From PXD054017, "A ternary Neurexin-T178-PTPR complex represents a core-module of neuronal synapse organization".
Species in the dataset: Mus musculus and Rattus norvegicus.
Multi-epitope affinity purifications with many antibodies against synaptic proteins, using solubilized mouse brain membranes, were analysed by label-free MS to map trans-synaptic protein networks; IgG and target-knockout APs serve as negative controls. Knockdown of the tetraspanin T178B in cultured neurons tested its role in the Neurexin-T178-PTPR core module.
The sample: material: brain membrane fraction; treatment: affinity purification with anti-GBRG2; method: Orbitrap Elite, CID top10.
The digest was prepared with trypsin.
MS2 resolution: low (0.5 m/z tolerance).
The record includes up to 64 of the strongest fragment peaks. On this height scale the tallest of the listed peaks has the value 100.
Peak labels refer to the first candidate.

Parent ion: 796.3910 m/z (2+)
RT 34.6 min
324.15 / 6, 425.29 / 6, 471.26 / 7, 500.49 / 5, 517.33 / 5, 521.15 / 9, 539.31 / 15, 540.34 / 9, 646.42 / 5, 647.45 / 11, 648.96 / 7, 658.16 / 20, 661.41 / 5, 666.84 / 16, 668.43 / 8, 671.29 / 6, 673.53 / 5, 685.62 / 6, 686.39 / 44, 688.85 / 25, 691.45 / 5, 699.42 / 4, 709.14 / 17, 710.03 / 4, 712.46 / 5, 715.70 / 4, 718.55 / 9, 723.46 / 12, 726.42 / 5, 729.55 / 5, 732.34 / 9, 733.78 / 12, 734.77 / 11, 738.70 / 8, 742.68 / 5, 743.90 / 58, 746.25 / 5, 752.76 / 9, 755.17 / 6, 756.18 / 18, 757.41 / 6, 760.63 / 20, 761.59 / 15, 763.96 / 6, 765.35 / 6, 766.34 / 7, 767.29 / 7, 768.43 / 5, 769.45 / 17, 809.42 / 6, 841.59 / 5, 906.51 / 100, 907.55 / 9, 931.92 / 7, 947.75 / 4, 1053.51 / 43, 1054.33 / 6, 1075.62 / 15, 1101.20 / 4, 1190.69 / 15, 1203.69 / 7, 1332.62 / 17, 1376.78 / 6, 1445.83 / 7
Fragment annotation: 517.33 is y_4; 646.42 is y_5 +E; 809.42 is y_6 +Y; 906.51 is y_7 +P; 1053.51 is y_8 +F; 1190.69 is y_9 +H; 1376.78 is y_11 +GE; 688.85 is y_11^2; 539.31 is b_5; 686.39 is b_6 +F; 1075.62 is b_9 +PYE; 1203.69 is b_10 +Q; 1332.62 is b_11 +E; 666.84 is b_11^2; 1445.83 is b_12 +I; 723.46 is b_12^2; 743.90 is y_12-H2O^2; 521.15 is b_5-H2O; 668.43 is b_6-H2O; 765.35 is b_7-H2O; 766.34 is b_7-NH3; 907.55 is y_7 iso1; 1054.33 is y_8 iso1
Peptide matches:
1) SKGEHFPYEQEIK | 99%
Mods: none; Precursor error: -0.2 ppm; Stretches of unproven order: S1-K2, G3-E4